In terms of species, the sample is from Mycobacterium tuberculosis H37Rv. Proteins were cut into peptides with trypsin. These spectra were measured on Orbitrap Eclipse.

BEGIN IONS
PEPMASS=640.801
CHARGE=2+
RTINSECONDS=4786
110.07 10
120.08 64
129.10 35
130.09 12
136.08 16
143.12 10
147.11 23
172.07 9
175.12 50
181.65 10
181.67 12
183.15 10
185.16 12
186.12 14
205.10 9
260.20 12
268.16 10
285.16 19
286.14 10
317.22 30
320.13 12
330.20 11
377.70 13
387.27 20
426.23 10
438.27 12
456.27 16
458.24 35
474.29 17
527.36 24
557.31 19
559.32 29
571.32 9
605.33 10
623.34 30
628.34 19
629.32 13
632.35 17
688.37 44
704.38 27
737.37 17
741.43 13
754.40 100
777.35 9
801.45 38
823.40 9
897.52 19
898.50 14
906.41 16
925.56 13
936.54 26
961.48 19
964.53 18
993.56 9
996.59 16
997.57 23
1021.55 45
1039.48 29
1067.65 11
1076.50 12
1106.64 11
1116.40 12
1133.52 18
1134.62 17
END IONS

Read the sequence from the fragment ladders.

Precursor: m/z 640.801; charge: 2+; neutral mass: 1279.587 Da.

y ions read from the C-terminal end; the starting point is water plus a proton (19.018):
y1 175.12: +156.10 = R
y3 387.27: +212.15 = possibly L/I + V
y5 559.32: +172.05 = possibly D + G
y6 688.37: +129.05 = E
y7 801.45: +113.08 = L/I
y8 961.48: +160.03 = C(+57.02)
y9 1076.50: +115.02 = D
y10 1133.52: +57.02 = G
Subtract the last y ion from the whole peptide (MH+): 147.07 = F

b series, read from the N-terminus, starting from a proton (1.007):
b2 205.10: +204.09 = possibly F + G
b3 320.13: +115.03 = D

Partial sequence: FGDC(+57.02)LE(172.05 Da)(212.15 Da)R. Mass does not tell L from I, so L stands for either.

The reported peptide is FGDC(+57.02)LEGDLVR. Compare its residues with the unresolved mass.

172.05 Da is GD, whose residues add up to 172.048.
212.15 Da is LV, whose residues add up to 212.152.
The whole peptide comes to 1279.587 Da, against 1279.587 measured.

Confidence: 0.99
Ions assigned: 175.12 is y1+; 387.27 is y3+; 559.32 is y5+; 688.37 is y6+; 801.45 is y7+; 961.48 is y8+; 1076.50 is y9+; 1133.52 is y10+; 205.10 is b2+; 320.13 is b3+; 286.14 is internal-GDL; 120.08 is imm. F